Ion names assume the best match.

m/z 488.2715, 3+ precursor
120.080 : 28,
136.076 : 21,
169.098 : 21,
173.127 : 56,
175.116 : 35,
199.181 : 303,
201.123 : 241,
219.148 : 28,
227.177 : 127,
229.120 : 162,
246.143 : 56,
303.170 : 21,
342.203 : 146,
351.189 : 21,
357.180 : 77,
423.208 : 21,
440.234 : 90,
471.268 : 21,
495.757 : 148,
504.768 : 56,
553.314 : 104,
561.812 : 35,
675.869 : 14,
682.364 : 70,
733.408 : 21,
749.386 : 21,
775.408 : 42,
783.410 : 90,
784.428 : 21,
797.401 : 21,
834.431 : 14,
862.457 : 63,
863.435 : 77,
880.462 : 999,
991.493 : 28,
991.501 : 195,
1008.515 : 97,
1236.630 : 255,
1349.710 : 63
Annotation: y1 +R at 175.116, y3 +HQ at 440.234, y4 +I at 553.314, y5 +E at 682.364, y6 +T at 783.410, y7 +P at 880.462, y8 +Q at 1008.515, y8(2+) at 504.768, y10 +DI at 1236.630, y11 +L at 1349.710, b2 +IL at 227.177, b3 +D at 342.203, y3-NH3 at 423.208, y7-H2O at 862.457, y7-NH3 at 863.435, y8-NH3 at 991.493, y8-H2O(2+) at 495.757, a2 at 199.181, LD-CO internal at 201.123, LD internal at 229.120
Best match: ILDIQPTEIHQR
Conf.: 99%
Formula: C64H107N19O20
Monoisotopic mass: 1461.7940 Da
Matched intensity: 81%
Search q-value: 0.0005
From protein: fructose-bisphosphatase (LOC101494346, A0A1S2XPA7)
Position in protein: 378-389
Species: Cicer arietinum
Order not shown by the fragments: H10-Q11

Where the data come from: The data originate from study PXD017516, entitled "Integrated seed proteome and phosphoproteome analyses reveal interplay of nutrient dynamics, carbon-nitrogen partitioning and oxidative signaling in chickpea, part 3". This one is from Cicer arietinum. The protein sample was treated with trypsin for digestion. Measurements were performed with TripleTOF 6600 as the instrument.